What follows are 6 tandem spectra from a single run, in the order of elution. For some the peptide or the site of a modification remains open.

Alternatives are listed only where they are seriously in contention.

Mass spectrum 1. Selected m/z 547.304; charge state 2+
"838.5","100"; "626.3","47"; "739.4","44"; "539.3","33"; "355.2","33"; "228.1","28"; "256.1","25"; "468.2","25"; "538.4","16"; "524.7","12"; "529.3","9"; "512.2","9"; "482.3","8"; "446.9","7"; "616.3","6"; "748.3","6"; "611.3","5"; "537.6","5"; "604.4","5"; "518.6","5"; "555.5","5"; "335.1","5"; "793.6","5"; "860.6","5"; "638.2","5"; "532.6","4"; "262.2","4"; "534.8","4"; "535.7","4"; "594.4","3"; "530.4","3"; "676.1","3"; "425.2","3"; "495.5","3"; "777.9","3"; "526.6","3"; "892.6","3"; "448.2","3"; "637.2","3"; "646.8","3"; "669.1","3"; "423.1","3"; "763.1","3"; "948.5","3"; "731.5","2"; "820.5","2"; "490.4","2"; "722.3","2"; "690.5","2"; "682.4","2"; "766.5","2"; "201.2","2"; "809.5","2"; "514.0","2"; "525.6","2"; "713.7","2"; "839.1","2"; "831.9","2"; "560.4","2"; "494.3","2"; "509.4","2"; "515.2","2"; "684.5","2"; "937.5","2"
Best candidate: [+57.0215]-VVVLSGGYSR
Probability correct: 85%
Other candidates: something else (prob. 15%)
Ion assignments:
"838.5","100" = y8+; "626.3","47" = y6+; "739.4","44" = y7+; "539.3","33" = y5+; "355.2","33" = b3+; "228.1","28" = a2+; "256.1","25" = b2+; "468.2","25" = b4+; "538.4","16" = precursor-H2O++; "524.7","12" = unassigned; "529.3","9" = unassigned; "512.2","9" = unassigned; "482.3","8" = y4+; "446.9","7" = unassigned; "616.3","6" = unassigned; "748.3","6" = unassigned; "611.3","5" = unassigned; "537.6","5" = unassigned; "604.4","5" = unassigned; "518.6","5" = unassigned; "555.5","5" = b5+; "335.1","5" = unassigned; "793.6","5" = unassigned; "860.6","5" = unassigned; "638.2","5" = unassigned; "532.6","4" = unassigned; "262.2","4" = y2+; "534.8","4" = unassigned; "535.7","4" = unassigned; "594.4","3" = b6-H2O+; "530.4","3" = unassigned; "676.1","3" = unassigned; "425.2","3" = y3+; "495.5","3" = unassigned; "777.9","3" = unassigned; "526.6","3" = unassigned; "892.6","3" = unassigned; "448.2","3" = unassigned; "637.2","3" = unassigned; "646.8","3" = unassigned; "669.1","3" = unassigned; "423.1","3" = unassigned; "763.1","3" = unassigned; "948.5","3" = unassigned; "731.5","2" = unassigned; "820.5","2" = y8-H2O+; "490.4","2" = unassigned; "722.3","2" = unassigned; "690.5","2" = unassigned; "682.4","2" = unassigned; "766.5","2" = unassigned; "201.2","2" = unassigned; "809.5","2" = unassigned; "514.0","2" = unassigned; "525.6","2" = unassigned; "713.7","2" = unassigned; "839.1","2" = unassigned; "831.9","2" = unassigned; "560.4","2" = unassigned; "494.3","2" = unassigned; "509.4","2" = unassigned; "515.2","2" = unassigned; "684.5","2" = unassigned; "937.5","2" = y9+

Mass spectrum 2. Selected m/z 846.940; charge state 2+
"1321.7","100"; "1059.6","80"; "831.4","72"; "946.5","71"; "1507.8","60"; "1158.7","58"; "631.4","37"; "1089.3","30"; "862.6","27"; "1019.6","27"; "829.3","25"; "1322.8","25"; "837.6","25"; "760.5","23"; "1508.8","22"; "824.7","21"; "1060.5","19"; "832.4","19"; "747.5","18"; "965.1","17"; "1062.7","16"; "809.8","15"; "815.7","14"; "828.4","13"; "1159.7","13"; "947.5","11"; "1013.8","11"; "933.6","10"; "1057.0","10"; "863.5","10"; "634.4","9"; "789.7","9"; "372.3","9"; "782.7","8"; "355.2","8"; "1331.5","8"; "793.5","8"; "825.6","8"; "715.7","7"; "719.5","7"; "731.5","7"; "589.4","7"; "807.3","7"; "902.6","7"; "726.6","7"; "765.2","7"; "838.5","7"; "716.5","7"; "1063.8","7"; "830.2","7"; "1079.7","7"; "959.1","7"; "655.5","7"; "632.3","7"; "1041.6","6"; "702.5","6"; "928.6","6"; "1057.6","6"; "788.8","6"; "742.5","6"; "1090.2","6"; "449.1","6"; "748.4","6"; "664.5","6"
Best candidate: [+57.0215]-KWYVIDAEGQTLGR
Probability correct: 50%
Other candidates: K[+57.0215]WYVIDAEGQTLGR (prob. 25%); something else (prob. 25%)
The peaks do not settle the modification site.
Ion assignments under the best match:
"1321.7","100" = y12+; "1059.6","80" = y10+; "831.4","72" = y8+; "946.5","71" = y9+; "1507.8","60" = y13+; "1158.7","58" = y11+; "631.4","37" = y6+; "1089.3","30" = unassigned; "862.6","27" = b6+; "1019.6","27" = unassigned; "829.3","25" = unassigned; "1322.8","25" = y12+ isotope; "837.6","25" = unassigned; "760.5","23" = y7+; "1508.8","22" = y13+ isotope; "824.7","21" = unassigned; "1060.5","19" = y10+ isotope; "832.4","19" = y8+ isotope; "747.5","18" = b5+; "965.1","17" = unassigned; "1062.7","16" = b8+; "809.8","15" = unassigned; "815.7","14" = unassigned; "828.4","13" = unassigned; "1159.7","13" = y11+ isotope; "947.5","11" = y9+ isotope; "1013.8","11" = unassigned; "933.6","10" = b7+; "1057.0","10" = unassigned; "863.5","10" = b6+ isotope; "634.4","9" = b4+; "789.7","9" = unassigned; "372.3","9" = b2+; "782.7","8" = unassigned; "355.2","8" = b2-NH3+; "1331.5","8" = unassigned; "793.5","8" = unassigned; "825.6","8" = unassigned; "715.7","7" = unassigned; "719.5","7" = a5+; "731.5","7" = b12++; "589.4","7" = unassigned; "807.3","7" = unassigned; "902.6","7" = unassigned; "726.6","7" = unassigned; "765.2","7" = unassigned; "838.5","7" = unassigned; "716.5","7" = unassigned; "1063.8","7" = b8+ isotope; "830.2","7" = unassigned; "1079.7","7" = unassigned; "959.1","7" = unassigned; "655.5","7" = unassigned; "632.3","7" = y6+ isotope; "1041.6","6" = y10-H2O+; "702.5","6" = unassigned; "928.6","6" = y9-H2O+; "1057.6","6" = unassigned; "788.8","6" = unassigned; "742.5","6" = y7-H2O+; "1090.2","6" = unassigned; "449.1","6" = unassigned; "748.4","6" = b5+ isotope; "664.5","6" = unassigned

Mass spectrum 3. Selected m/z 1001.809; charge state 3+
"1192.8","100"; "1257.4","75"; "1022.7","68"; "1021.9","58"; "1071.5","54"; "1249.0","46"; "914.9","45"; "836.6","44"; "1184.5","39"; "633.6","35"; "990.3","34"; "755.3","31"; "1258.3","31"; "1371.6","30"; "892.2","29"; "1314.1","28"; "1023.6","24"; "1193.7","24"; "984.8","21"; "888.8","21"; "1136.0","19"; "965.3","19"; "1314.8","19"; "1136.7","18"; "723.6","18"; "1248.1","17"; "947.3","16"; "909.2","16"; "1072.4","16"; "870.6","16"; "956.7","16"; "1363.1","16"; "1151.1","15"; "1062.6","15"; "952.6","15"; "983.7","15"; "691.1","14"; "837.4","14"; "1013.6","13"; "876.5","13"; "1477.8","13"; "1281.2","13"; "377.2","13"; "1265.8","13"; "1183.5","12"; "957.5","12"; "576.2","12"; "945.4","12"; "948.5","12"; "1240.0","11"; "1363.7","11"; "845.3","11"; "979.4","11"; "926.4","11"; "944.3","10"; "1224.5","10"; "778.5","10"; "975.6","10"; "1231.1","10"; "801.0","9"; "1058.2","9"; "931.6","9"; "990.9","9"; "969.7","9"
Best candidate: FNDLENEVNQQYKDDKGELN[+0.9840]LAYSR
Probability correct: 60%
Other candidates: FNDLENEVN[+0.9840]QQYKDDKGELNLAYSR (prob. 10%); FNDLENEVNQQ[+0.9840]YKDDKGELNLAYSR (prob. 5%); something else (prob. 25%)
Ion assignments under the best match:
"1192.8","100" = y20++; "1257.4","75" = y21++; "1022.7","68" = unassigned; "1021.9","58" = y17++; "1071.5","54" = y18++; "1249.0","46" = unassigned; "914.9","45" = y23+++ or b23+++; "836.6","44" = unassigned; "1184.5","39" = unassigned; "633.6","35" = unassigned; "990.3","34" = unassigned; "755.3","31" = y13++; "1258.3","31" = unassigned; "1371.6","30" = y23++ or b23++; "892.2","29" = unassigned; "1314.1","28" = y22++; "1023.6","24" = unassigned; "1193.7","24" = unassigned; "984.8","21" = unassigned; "888.8","21" = unassigned; "1136.0","19" = y19++; "965.3","19" = y16++; "1314.8","19" = unassigned; "1136.7","18" = unassigned; "723.6","18" = unassigned; "1248.1","17" = unassigned; "947.3","16" = unassigned; "909.2","16" = unassigned; "1072.4","16" = unassigned; "870.6","16" = unassigned; "956.7","16" = unassigned; "1363.1","16" = unassigned; "1151.1","15" = unassigned; "1062.6","15" = unassigned; "952.6","15" = unassigned; "983.7","15" = unassigned; "691.1","14" = unassigned; "837.4","14" = unassigned; "1013.6","13" = unassigned; "876.5","13" = y22+++; "1477.8","13" = unassigned; "1281.2","13" = b22-H2O++; "377.2","13" = b3+; "1265.8","13" = unassigned; "1183.5","12" = unassigned; "957.5","12" = unassigned; "576.2","12" = unassigned; "945.4","12" = unassigned; "948.5","12" = unassigned; "1240.0","11" = unassigned; "1363.7","11" = unassigned; "845.3","11" = b7-NH3+; "979.4","11" = unassigned; "926.4","11" = unassigned; "944.3","10" = unassigned; "1224.5","10" = unassigned; "778.5","10" = unassigned; "975.6","10" = unassigned; "1231.1","10" = unassigned; "801.0","9" = unassigned; "1058.2","9" = unassigned; "931.6","9" = unassigned; "990.9","9" = b16++; "969.7","9" = unassigned

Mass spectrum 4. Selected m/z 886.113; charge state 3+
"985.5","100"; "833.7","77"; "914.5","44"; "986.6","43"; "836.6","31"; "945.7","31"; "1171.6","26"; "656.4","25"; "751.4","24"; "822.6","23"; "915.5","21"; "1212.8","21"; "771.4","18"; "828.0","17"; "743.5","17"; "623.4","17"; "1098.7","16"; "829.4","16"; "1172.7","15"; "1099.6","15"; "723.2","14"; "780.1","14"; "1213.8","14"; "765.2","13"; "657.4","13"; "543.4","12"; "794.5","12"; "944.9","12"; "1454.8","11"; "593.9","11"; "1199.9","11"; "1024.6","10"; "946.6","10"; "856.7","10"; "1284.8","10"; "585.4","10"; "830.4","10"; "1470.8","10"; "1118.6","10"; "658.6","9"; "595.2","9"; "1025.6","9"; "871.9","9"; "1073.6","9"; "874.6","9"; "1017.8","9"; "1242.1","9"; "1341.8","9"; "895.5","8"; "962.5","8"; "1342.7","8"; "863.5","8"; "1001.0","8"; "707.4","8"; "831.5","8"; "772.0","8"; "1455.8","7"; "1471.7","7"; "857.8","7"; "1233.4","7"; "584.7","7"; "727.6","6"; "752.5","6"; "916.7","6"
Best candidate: [+57.0215]-AREELSSDKLEENIAYQYATIR
Probability correct: 55%
Other candidates: AREE[+57.0215]LSSDKLEENIAYQYATIR (prob. 5%); ARE[+57.0215]ELSSDKLEENIAYQYATIR (prob. 5%); something else (prob. 35%)
The peaks do not settle the modification site.
Ion assignments under the best match:
"985.5","100" = y8+; "833.7","77" = unassigned; "914.5","44" = y7+; "986.6","43" = y8+ isotope; "836.6","31" = b14++; "945.7","31" = b8+; "1171.6","26" = unassigned; "656.4","25" = b5+; "751.4","24" = y6+; "822.6","23" = unassigned; "915.5","21" = y7+ isotope; "1212.8","21" = y10+; "771.4","18" = unassigned; "828.0","17" = unassigned; "743.5","17" = b6+; "623.4","17" = y5+; "1098.7","16" = y9+; "829.4","16" = unassigned; "1172.7","15" = unassigned; "1099.6","15" = unassigned; "723.2","14" = b12++; "780.1","14" = b13++; "1213.8","14" = y10+ isotope; "765.2","13" = unassigned; "657.4","13" = b5+ isotope; "543.4","12" = b4+; "794.5","12" = unassigned; "944.9","12" = unassigned; "1454.8","11" = unassigned; "593.9","11" = b10++; "1199.9","11" = unassigned; "1024.6","10" = unassigned; "946.6","10" = b8+ isotope; "856.7","10" = y14++; "1284.8","10" = unassigned; "585.4","10" = unassigned; "830.4","10" = unassigned; "1470.8","10" = y12+; "1118.6","10" = unassigned; "658.6","9" = unassigned; "595.2","9" = unassigned; "1025.6","9" = unassigned; "871.9","9" = b15++; "1073.6","9" = b9+; "874.6","9" = unassigned; "1017.8","9" = b17++; "1242.1","9" = unassigned; "1341.8","9" = y11+; "895.5","8" = unassigned; "962.5","8" = unassigned; "1342.7","8" = y11+ isotope; "863.5","8" = unassigned; "1001.0","8" = y17++; "707.4","8" = unassigned; "831.5","8" = unassigned; "772.0","8" = unassigned; "1455.8","7" = unassigned; "1471.7","7" = y12+ isotope; "857.8","7" = unassigned; "1233.4","7" = unassigned; "584.7","7" = unassigned; "727.6","6" = unassigned; "752.5","6" = y6+ isotope; "916.7","6" = unassigned

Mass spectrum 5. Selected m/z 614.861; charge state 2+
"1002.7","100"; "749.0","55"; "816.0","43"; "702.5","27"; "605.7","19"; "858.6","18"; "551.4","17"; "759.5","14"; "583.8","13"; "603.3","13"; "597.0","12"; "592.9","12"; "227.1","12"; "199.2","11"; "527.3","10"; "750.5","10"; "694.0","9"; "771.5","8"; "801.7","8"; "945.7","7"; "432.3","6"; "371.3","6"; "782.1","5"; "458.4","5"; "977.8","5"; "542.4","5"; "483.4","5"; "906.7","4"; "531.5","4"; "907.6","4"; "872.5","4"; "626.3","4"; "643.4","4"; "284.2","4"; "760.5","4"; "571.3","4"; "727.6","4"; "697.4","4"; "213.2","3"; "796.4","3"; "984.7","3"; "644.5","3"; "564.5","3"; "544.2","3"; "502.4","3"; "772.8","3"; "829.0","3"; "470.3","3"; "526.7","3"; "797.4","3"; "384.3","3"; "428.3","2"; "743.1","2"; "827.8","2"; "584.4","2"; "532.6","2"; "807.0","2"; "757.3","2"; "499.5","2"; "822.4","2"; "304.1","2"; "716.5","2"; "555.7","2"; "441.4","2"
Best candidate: [+26.0157]-TVGSGVVTEIIK
Probability correct: 85%
Other candidates: something else (prob. 15%)
Ion assignments:
"1002.7","100" = y10+; "749.0","55" = unassigned; "816.0","43" = unassigned; "702.5","27" = y6+; "605.7","19" = precursor-H2O++; "858.6","18" = y8+; "551.4","17" = y11++; "759.5","14" = unassigned; "583.8","13" = unassigned; "603.3","13" = y5+; "597.0","12" = unassigned; "592.9","12" = unassigned; "227.1","12" = b2+; "199.2","11" = a2+; "527.3","10" = b6+; "750.5","10" = unassigned; "694.0","9" = unassigned; "771.5","8" = unassigned; "801.7","8" = y7+; "945.7","7" = y9+; "432.3","6" = unassigned; "371.3","6" = b4+; "782.1","5" = unassigned; "458.4","5" = unassigned; "977.8","5" = unassigned; "542.4","5" = unassigned; "483.4","5" = unassigned; "906.7","4" = unassigned; "531.5","4" = unassigned; "907.6","4" = unassigned; "872.5","4" = unassigned; "626.3","4" = unassigned; "643.4","4" = unassigned; "284.2","4" = b3+; "760.5","4" = unassigned; "571.3","4" = unassigned; "727.6","4" = unassigned; "697.4","4" = unassigned; "213.2","3" = unassigned; "796.4","3" = unassigned; "984.7","3" = y10-H2O+; "644.5","3" = unassigned; "564.5","3" = unassigned; "544.2","3" = unassigned; "502.4","3" = y4+; "772.8","3" = unassigned; "829.0","3" = unassigned; "470.3","3" = unassigned; "526.7","3" = unassigned; "797.4","3" = unassigned; "384.3","3" = unassigned; "428.3","2" = b5+; "743.1","2" = unassigned; "827.8","2" = unassigned; "584.4","2" = unassigned; "532.6","2" = unassigned; "807.0","2" = unassigned; "757.3","2" = unassigned; "499.5","2" = unassigned; "822.4","2" = unassigned; "304.1","2" = unassigned; "716.5","2" = unassigned; "555.7","2" = unassigned; "441.4","2" = unassigned

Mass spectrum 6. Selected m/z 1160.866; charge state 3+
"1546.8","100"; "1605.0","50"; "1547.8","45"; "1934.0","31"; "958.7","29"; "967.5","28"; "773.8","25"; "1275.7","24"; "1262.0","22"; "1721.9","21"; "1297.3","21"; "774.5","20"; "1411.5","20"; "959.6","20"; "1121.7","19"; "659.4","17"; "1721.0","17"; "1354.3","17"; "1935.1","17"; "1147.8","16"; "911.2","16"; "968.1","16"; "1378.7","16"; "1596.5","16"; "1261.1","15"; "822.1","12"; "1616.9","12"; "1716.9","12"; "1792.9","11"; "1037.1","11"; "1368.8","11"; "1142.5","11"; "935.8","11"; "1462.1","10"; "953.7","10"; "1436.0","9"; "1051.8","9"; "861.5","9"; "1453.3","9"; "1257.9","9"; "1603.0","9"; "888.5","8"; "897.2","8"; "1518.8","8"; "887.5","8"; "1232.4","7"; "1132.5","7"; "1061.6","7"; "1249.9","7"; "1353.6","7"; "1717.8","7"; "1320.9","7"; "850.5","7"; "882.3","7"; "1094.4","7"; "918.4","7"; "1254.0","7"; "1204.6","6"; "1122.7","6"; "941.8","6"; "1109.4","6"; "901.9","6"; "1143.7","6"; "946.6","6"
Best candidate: M[+15.9949]QGYNVLHPMGWDAFGLPAEQYALDTGNDPR with an M+1 precursor
Probability correct: 98%
Other candidates: n/a
Ion assignments:
"1546.8","100" = y14+; "1605.0","50" = b29++; "1547.8","45" = y14+ isotope; "1934.0","31" = b17+; "958.7","29" = y9+; "967.5","28" = b17++; "773.8","25" = b13++ or y14++; "1275.7","24" = unassigned; "1262.0","22" = b22++; "1721.9","21" = unassigned; "1297.3","21" = b23++; "774.5","20" = y7+; "1411.5","20" = b25++; "959.6","20" = unassigned; "1121.7","19" = y10+; "659.4","17" = y6+; "1721.0","17" = unassigned; "1354.3","17" = unassigned; "1935.1","17" = unassigned; "1147.8","16" = unassigned; "911.2","16" = b16++; "968.1","16" = unassigned; "1378.7","16" = y12+; "1596.5","16" = unassigned; "1261.1","15" = unassigned; "822.1","12" = unassigned; "1616.9","12" = b14+; "1716.9","12" = y16+; "1792.9","11" = unassigned; "1037.1","11" = unassigned; "1368.8","11" = unassigned; "1142.5","11" = unassigned; "935.8","11" = unassigned; "1462.1","10" = b26++; "953.7","10" = unassigned; "1436.0","9" = y26++; "1051.8","9" = b19++; "861.5","9" = unassigned; "1453.3","9" = unassigned; "1257.9","9" = unassigned; "1603.0","9" = y29++; "888.5","8" = unassigned; "897.2","8" = unassigned; "1518.8","8" = unassigned; "887.5","8" = y8+; "1232.4","7" = unassigned; "1132.5","7" = unassigned; "1061.6","7" = unassigned; "1249.9","7" = y11+; "1353.6","7" = b24++; "1717.8","7" = y16+ isotope; "1320.9","7" = y24-H2O++; "850.5","7" = unassigned; "882.3","7" = unassigned; "1094.4","7" = unassigned; "918.4","7" = unassigned; "1254.0","7" = unassigned; "1204.6","6" = unassigned; "1122.7","6" = y10+ isotope; "941.8","6" = unassigned; "1109.4","6" = unassigned; "901.9","6" = unassigned; "1143.7","6" = unassigned; "946.6","6" = unassigned

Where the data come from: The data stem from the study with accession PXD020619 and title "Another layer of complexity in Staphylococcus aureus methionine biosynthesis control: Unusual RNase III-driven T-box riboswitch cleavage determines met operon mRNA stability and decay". The biological material was derived from Staphylococcus aureus subsp. aureus str. Newman. Experimental condition: strain: Newman; material: cells; medium: chemically defined medium without methionine; treatment: methionine addition after methionine deprivation; dose: 10 mM methionine; time: 240 min after methionine addition; method: Orbitrap Elite, label-free. Peptides were produced with trypsin as the protease. Precursors were fragmented using CID. Fragment tolerance: 0.5 m/z.